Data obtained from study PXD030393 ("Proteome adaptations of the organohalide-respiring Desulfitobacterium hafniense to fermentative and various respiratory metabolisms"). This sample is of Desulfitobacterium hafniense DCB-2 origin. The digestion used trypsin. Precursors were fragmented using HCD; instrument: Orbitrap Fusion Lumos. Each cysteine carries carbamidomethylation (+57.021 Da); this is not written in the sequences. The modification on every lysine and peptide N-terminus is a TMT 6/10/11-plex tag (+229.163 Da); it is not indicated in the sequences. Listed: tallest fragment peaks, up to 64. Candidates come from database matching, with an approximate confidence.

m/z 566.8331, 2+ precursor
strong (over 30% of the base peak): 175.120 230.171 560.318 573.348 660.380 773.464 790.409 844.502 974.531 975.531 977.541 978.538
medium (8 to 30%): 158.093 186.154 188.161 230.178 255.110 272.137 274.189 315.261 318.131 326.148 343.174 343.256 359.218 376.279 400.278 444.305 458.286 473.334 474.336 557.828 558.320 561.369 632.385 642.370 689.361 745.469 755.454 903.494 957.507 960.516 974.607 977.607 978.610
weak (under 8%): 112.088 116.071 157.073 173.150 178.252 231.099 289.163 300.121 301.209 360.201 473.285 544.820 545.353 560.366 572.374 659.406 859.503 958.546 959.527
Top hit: LTESLANR (99%)
Chemical formula: C45[13C]4H86N13[15N]O16; Monoisotopic mass: 1131.6451 Da; Precursor mass error: +5.8 ppm; Backbone bonds with an ion: 7 of 7; Protein's organism: Desulfitobacterium hafniense; Measured neutral mass: 1131.652 Da; Stretches of unproven order: none
Marked peaks: y1 = 175.120 | y2 = 289.163 | y3 = 360.201 | y4 = 473.285 | y5 = 560.318 | y6 = 689.361 | y7 = 790.409 | b1 = 343.256 | b2 = 444.305 | b3 = 573.348 | b4 = 660.380 | b5 = 773.464 | b6 = 844.502 | b7 = 958.546 | y1-NH3 = 158.093 | y2-NH3 = 272.137 | y3-NH3 = 343.174 | b4-H2O = 642.370 | b5-H2O = 755.454 | a1 = 315.261 | a3 = 545.353 | a4 = 632.385 | a5 = 745.469 | prec-H2O++ = 557.828 | prec-NH3++ = 558.320 | TE internal = 231.099 | TES-H2O internal = 300.121 | TES internal = 318.131 | imm R-NH3 = 112.088 | cleaved tag = 230.171